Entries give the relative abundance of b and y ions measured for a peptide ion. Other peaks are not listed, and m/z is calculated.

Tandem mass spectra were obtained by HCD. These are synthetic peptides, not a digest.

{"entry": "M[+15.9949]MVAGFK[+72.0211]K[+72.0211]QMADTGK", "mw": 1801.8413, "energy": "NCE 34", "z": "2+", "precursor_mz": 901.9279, "MZ": [147.113,204.134,279.083,305.182,378.152,420.209,449.189,491.246,622.286,750.345,853.395,950.461,1150.577,1297.646,1354.667,1425.704,1524.773], "int": [23,20,67,34,100,17,8,28,33,26,7,40,27,15,39,47,7], "ann": ["y1","y2","b2","y3","b3","y4","b4","y5","y6","y7","b7","y8","y9","y10","y11","y12","y13"]}

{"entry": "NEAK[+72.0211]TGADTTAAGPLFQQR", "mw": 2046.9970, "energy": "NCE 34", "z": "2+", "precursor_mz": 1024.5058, "MZ": [175.119,244.093,303.178,315.130,431.236,515.246,578.305,788.441,845.463,916.500,987.537,1088.585,1189.632,1304.659,1375.696,1432.718,1533.766,1733.882], "int": [100,86,16,47,23,22,22,25,69,77,40,27,59,45,19,86,88,11], "ann": ["y1","b2","y2","b3","y3","b4","y4","y6","y7","y8","y9","y10","y11","y12","y13","y14","y15","y16"]}

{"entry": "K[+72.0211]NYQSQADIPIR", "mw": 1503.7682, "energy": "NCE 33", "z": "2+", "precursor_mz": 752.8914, "MZ": [175.119,288.203,315.166,385.256,478.230,498.340,606.288,613.367,684.404,693.320,812.462,892.416,899.495,1007.443,1027.553,1190.616,1304.659], "int": [45,3,76,95,52,83,7,17,31,3,23,6,100,2,59,84,31], "ann": ["y1","y2","b2","y3","b3","y4","b4","y5","y6","b5","y7","b7","y8","b8","y9","y10","y11"]}

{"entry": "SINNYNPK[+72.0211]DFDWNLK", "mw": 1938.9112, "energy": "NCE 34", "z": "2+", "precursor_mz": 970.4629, "MZ": [147.113,201.123,260.197,315.166,374.240,429.209,560.319,592.273,675.346,822.414,937.441,1137.557,1234.610,1348.653], "int": [46,59,43,44,41,47,62,52,19,30,57,31,100,28], "ann": ["y1","b2","y2","b3","y3","b4","y4","b5","y5","y6","y7","y8","y9","y10"]}

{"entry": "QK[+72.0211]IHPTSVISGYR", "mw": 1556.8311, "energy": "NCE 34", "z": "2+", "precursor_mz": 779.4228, "MZ": [175.119,329.182,338.182,395.204,442.266,482.236,490.264,558.793,579.325,595.320,694.388,715.394,777.425,781.420,864.457,882.468,979.521,1116.580,1229.664], "int": [11,22,1,2,11,4,1,4,5,4,3,3,1,5,2,8,100,30,14], "ann": ["y1","b2","y2","y3","b3","y4","y9^2","y10^2","b4","y5","y6","y12^2","b6","y7","b7","y8","y9","y10","y11"]}

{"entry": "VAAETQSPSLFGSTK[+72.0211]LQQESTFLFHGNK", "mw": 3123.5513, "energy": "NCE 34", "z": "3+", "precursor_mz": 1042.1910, "MZ": [147.113,171.113,242.150,261.156,318.177,371.193,455.236,602.305,654.323,715.389,862.457,874.952,963.505,1050.537,1131.568,1179.579,1219.621,1307.638,1435.696,1548.781], "int": [39,100,70,21,46,28,71,74,12,28,25,15,25,46,13,33,27,22,35,47], "ann": ["y1","b2","b3","y2","y3","b4","y4","y5","y11^2","y6","y7","y14^2","y8","y9","b11","y10","y21^2","y11","y12","y13"]}